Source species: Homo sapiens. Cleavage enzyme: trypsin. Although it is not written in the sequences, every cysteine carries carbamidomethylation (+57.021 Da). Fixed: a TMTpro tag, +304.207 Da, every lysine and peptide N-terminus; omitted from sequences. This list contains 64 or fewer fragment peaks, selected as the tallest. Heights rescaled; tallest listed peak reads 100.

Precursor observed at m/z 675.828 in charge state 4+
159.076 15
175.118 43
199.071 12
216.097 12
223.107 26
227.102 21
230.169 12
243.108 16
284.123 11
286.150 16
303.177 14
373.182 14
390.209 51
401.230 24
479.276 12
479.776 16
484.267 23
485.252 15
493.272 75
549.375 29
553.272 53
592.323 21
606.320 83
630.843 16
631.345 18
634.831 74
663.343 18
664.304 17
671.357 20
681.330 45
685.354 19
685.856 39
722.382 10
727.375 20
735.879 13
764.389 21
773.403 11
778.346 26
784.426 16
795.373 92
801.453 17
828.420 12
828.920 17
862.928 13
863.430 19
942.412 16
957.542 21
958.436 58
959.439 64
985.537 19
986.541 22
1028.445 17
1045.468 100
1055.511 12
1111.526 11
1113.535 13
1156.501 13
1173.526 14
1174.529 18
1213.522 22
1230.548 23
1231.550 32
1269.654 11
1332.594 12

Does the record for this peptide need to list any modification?
Negative.

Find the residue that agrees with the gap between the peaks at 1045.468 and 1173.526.
Observed difference: 128.058. Matching residue: glutamine (Q). Residue mass: 128.059.

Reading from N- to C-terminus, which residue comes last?
Arginine, R.

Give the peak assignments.
159.076 is int(GT), 175.118 is y1, 216.097 is int(QS), 227.102 is int(EP), 243.108 is int(NQ), 284.123 is int(GEP), 286.150 is y2-NH3, 303.177 is y2, 373.182 is y3-NH3, 390.209 is y3, 401.230 is b5^2, 484.267 is b7-H2O^2, 493.272 is b7^2, 553.272 is y4, 606.320 is b9^2, 634.831 is b10^2, 664.304 is y5-NH3, 681.330 is y5, 685.354 is b11^2, 735.879 is b12^2, 764.389 is b13^2, 778.346 is y6-NH3, 784.426 is b5-NH3, 795.373 is y6, 801.453 is b5, 828.420 is b14^2, 828.920 is b14^2 isotope, 862.928 is b15-H2O^2, 863.430 is b15-H2O^2 isotope, 957.542 is a7, 958.436 is y7, 959.439 is y7 isotope, 985.537 is b7, 986.541 is b7 isotope, 1028.445 is y8-NH3, 1045.468 is y8, 1156.501 is y9-NH3, 1173.526 is y9, 1174.529 is y9 isotope, 1213.522 is y10-NH3, 1230.548 is y10, 1231.550 is y10 isotope

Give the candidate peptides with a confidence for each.
RPGGEPSPEGTTGQSYNQYSQR
Match confidence: confident, 99%

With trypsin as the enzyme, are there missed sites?
Missed sites: 0.